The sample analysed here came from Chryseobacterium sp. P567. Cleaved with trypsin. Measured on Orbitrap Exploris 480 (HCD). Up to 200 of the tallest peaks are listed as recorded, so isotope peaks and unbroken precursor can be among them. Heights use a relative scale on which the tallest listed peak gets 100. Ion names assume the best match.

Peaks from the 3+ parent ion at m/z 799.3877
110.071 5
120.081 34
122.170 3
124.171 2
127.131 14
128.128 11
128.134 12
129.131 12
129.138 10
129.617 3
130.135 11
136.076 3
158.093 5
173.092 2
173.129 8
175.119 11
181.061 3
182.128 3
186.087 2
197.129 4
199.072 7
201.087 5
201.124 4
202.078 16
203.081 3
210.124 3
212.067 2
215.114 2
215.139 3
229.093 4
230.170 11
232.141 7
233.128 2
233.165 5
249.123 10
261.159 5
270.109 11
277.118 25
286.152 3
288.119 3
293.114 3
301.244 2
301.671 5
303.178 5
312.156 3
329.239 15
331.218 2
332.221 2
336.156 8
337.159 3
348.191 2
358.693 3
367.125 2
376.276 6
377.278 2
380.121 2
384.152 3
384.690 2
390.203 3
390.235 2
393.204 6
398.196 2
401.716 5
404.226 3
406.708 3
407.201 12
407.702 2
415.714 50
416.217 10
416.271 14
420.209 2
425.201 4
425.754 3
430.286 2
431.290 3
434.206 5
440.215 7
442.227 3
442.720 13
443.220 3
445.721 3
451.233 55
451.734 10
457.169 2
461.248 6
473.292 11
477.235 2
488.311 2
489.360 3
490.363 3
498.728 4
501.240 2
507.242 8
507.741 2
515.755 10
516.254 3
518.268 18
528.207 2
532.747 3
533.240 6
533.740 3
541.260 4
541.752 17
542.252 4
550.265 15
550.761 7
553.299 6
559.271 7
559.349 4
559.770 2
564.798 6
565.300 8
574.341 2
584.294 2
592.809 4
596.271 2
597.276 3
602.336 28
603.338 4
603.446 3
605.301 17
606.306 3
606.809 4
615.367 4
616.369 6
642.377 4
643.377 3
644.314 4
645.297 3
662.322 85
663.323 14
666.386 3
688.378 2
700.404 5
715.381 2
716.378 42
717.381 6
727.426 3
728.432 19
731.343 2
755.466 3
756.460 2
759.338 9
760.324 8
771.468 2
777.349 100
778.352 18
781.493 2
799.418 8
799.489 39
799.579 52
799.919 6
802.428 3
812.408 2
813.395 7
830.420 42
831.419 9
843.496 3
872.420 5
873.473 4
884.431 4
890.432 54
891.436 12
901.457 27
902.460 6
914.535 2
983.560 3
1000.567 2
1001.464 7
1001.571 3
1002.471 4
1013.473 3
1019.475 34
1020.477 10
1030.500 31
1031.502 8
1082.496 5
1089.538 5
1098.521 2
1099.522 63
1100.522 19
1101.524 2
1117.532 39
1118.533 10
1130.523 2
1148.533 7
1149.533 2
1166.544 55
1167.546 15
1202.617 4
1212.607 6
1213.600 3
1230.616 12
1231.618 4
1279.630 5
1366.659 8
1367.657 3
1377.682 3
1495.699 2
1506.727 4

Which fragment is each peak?
175.119 [y(1)]; 232.141 [y(2)]; 303.178 [y(3)]; 404.226 [y(4)]; 461.248 [y(5)]; 518.268 [y(6)]; 605.301 [y(7)]; 662.322 [y(8)]; 777.349 [y(9)]; 890.432 [y(10)]; 445.721 [y(10)^2+]; 1019.475 [y(11)]; 1166.544 [y(12)]; 1279.630 [y(13)]; 1366.659 [y(14)]; 1495.699 [y(15)]; 329.239 [b(1)]; 416.271 [b(2)]; 473.292 [b(3)]; 602.336 [b(4)]; 716.378 [b(5)]; 830.420 [b(6)]; 901.457 [b(7)]; 1030.500 [b(8)]; 1117.532 [b(9)]; 1230.616 [b(10)]; 1377.682 [b(11)]; 1506.727 [b(12)]; 158.093 [y(1)-17]; 215.114 [y(2)-17]; 286.152 [y(3)-17]; 501.240 [y(6)-17]; 644.314 [y(8)-18]; 645.297 [y(8)-17]; 759.338 [y(9)-18]; 760.324 [y(9)-17]; 872.420 [y(10)-18]; 1001.464 [y(11)-18]; 1148.533 [y(12)-18]; 812.408 [b(6)-18]; 813.395 [b(6)-17]; 884.431 [b(7)-17]; 1013.473 [b(8)-17]; 1099.522 [b(9)-18]; 1212.607 [b(10)-18]; 301.244 [a(1)]; 574.341 [a(4)]; 802.428 [a(6)]; 1089.538 [a(9)]; 1202.617 [a(10)]; 173.092 [internal TA]; 173.129 [internal SI-28]; 186.087 [internal NA]; 201.087 [internal AE]; 201.124 [internal SI]; 229.093 [internal NN]; 233.165 [internal IF-28]; 249.123 [internal FE-28]; 261.159 [internal IF]; 270.109 [internal AES-18]; 277.118 [internal FE]; 288.119 [internal AES]; 348.191 [internal SIF]; 390.203 [internal IFE]; 477.235 [internal ESIF]; 120.081 [Imm-F]; 230.170 [intact tag]; 127.131 [reporter]; 128.128 [reporter]; 128.134 [reporter]; 129.131 [reporter]; 129.138 [reporter]; 130.135 [reporter]; 603.338 [b(4) M+1]; 606.306 [y(7) M+1]; 663.323 [y(8) M+1]; 717.381 [b(5) M+1]; 778.352 [y(9) M+1]; 831.419 [b(6) M+1]; 891.436 [y(10) M+1]; 902.460 [b(7) M+1]; 1002.471 [y(11)-18 M+1]; 1020.477 [y(11) M+1]; 1031.502 [b(8) M+1]; 1100.522 [b(9)-18 M+1]; 1101.524 [b(9)-18 M+2]; 1118.533 [b(9) M+1]; 1149.533 [y(12)-18 M+1]; 1167.546 [y(12) M+1]; 1213.600 [b(10)-18 M+1]; 1231.618 [b(10) M+1]; 1367.657 [y(14) M+1]

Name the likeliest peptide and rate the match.
[TMT6plex]-VSGENNAESIFEIN[Deamidated]GSGGTAGR
Conf.: 0.99

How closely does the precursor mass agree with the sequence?
The error is -1.7 ppm, given a calculated m/z of 799.3891.

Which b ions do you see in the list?
b1, b2, b3, b4, b5, b6, b7, b8, b9, b10, b11 and b12.

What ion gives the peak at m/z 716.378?
Peak at m/z 716.378, assigned b(5): the first 5 residues (VSGEN), charge 1+.

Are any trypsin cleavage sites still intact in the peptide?
None.